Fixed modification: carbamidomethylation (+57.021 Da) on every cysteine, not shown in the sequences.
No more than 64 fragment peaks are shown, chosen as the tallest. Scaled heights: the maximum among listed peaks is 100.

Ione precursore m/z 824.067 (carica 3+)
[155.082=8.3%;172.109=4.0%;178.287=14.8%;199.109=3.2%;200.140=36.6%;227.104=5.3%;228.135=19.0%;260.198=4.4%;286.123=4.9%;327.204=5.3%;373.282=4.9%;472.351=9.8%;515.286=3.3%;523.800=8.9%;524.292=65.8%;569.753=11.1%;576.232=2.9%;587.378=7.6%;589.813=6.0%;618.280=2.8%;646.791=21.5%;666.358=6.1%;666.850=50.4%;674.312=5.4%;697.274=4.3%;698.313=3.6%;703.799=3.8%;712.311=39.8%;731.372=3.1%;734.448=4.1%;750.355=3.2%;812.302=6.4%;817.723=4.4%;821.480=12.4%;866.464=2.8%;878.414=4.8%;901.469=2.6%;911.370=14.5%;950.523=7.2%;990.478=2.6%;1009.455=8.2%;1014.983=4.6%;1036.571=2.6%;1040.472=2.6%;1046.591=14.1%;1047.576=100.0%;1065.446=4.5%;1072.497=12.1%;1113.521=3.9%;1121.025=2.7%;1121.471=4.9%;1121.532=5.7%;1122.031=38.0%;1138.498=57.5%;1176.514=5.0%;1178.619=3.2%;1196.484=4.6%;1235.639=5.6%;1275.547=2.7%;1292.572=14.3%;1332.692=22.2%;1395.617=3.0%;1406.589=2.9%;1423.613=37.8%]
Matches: {"NIVDGNHQMEPGMPESFN[Deamidated]VLLK": "99%"}
PTMs: deamidation on N18
Elemental formula: C107H168N28O35S2
Monoisotopic mass: 2469.1668 Da
Backbone bonds with an ion: 17 of 21
Organism: Escherichia coli
Neutral mass: 2469.179 Da
Stretches of unproven order: N1-I2, G5-H7, L21-K22
Explained peaks: 1047.576 y9+ | 524.292 y9++ | 1138.498 b10+ | 666.850 y12++ | 712.311 b13++ | 1122.031 y20++ | 1423.613 b13+ | 200.140 a2+ | 1332.692 y12+ | 646.791 b12++ | 228.135 b2+ | 1292.572 b12+ | 821.480 y7+ | 1072.497 y19++ | 569.753 b10++ | 472.351 y4+ | 155.082 int PG | 1009.455 b9+ | 587.378 y5+ | 950.523 y8+ | 589.813 y10++ | 1235.639 y11+ | 227.104 int EP | 327.204 b3+ | 373.282 y3+ | 1121.471 b10-NH3+ | 286.123 int PGM | 878.414 b8+ | 1014.983 y18++ | 260.198 y2+ | 734.448 y6+ | 1113.521 y20-NH3++ | 703.799 b13-NH3++ | 515.286 y9-H2O++ | 199.109 int EP-CO | 750.355 b7+ | 1178.619 y10+ | 731.372 y13++ | 1395.617 a13+ | 576.232 int PESFN[Deamidated] | 1406.589 b13-NH3+ | 618.280 b11++ | 1275.547 b12-NH3+

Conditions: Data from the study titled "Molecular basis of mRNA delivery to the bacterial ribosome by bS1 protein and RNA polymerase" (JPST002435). Species: Escherichia coli. Recorded for this sample: fraction: peptide SEC fraction 8. Enzyme used for proteolysis: trypsin. Instrument: Orbitrap Fusion Lumos; fragmentation: HCD.